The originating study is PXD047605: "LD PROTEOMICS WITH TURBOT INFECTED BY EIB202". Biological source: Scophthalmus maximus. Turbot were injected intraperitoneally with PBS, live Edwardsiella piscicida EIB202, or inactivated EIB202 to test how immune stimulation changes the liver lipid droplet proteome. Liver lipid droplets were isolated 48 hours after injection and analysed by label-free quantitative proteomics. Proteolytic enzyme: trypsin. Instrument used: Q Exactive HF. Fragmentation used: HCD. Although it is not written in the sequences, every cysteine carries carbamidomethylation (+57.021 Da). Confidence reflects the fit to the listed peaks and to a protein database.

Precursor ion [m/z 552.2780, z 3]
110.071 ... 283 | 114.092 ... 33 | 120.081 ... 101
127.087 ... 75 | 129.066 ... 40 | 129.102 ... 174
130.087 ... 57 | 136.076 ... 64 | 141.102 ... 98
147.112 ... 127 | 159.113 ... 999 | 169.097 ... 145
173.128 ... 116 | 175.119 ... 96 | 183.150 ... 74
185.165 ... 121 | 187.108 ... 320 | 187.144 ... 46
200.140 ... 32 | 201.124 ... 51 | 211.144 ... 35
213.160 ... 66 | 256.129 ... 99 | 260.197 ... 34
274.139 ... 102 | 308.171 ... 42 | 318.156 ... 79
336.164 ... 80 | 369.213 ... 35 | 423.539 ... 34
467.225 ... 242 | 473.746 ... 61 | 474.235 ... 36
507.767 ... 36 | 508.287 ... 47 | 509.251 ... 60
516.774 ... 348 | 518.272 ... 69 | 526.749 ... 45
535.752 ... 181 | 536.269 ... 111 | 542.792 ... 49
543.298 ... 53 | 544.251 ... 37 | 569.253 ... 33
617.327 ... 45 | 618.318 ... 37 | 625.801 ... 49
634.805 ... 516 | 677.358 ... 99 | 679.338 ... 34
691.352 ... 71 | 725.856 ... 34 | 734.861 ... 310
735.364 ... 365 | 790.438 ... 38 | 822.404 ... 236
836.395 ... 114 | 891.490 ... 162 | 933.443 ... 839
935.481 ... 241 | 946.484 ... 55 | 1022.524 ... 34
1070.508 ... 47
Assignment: SVSLPTHPPTEGYNR (0.99)
Modified residues: none
Formula: C72H111N21O24
Calculated monoisotopic mass: 1653.8111 Da
Backbone bonds with an ion: 8 of 14
Neutral mass: 1653.812 Da
Explained peaks:
110.071 ... 283 imm(H) | 114.092 ... 33 ? | 120.081 ... 101 ?
127.087 ... 75 ? | 129.066 ... 40 ? | 129.102 ... 174 ?
130.087 ... 57 ? | 136.076 ... 64 imm(Y) | 141.102 ... 98 ?
147.112 ... 127 ? | 159.113 ... 999 a2 | 169.097 ... 145 b2-H2O
173.128 ... 116 internal-SL-CO | 175.119 ... 96 y1 | 183.150 ... 74 internal-LP-CO
185.165 ... 121 ? | 187.108 ... 320 b2 | 187.144 ... 46 ?
200.140 ... 32 ? | 201.124 ... 51 internal-SL | 211.144 ... 35 internal-LP
213.160 ... 66 ? | 256.129 ... 99 b3-H2O | 260.197 ... 34 ?
274.139 ... 102 b3 | 308.171 ... 42 ? | 318.156 ... 79 ?
336.164 ... 80 ? | 369.213 ... 35 b4-H2O | 423.539 ... 34 ?
467.225 ... 242 y8 2+ | 473.746 ... 61 ? | 474.235 ... 36 ?
507.767 ... 36 ? | 508.287 ... 47 ? | 509.251 ... 60 y4
516.774 ... 348 ? | 518.272 ... 69 ? | 526.749 ... 45 y9-H2O 2+
535.752 ... 181 y9 2+ | 536.269 ... 111 ? | 542.792 ... 49 ?
543.298 ... 53 ? | 544.251 ... 37 ? | 569.253 ... 33 ?
617.327 ... 45 ? | 618.318 ... 37 ? | 625.801 ... 49 y11-H2O 2+
634.805 ... 516 y11 2+ | 677.358 ... 99 ? | 679.338 ... 34 ?
691.352 ... 71 y12 2+ | 725.856 ... 34 y13-H2O 2+ | 734.861 ... 310 y13 2+
735.364 ... 365 y13 2+ iso1 | 790.438 ... 38 ? | 822.404 ... 236 ?
836.395 ... 114 y7 | 891.490 ... 162 ? | 933.443 ... 839 y8
935.481 ... 241 ? | 946.484 ... 55 ? | 1022.524 ... 34 ?
1070.508 ... 47 y9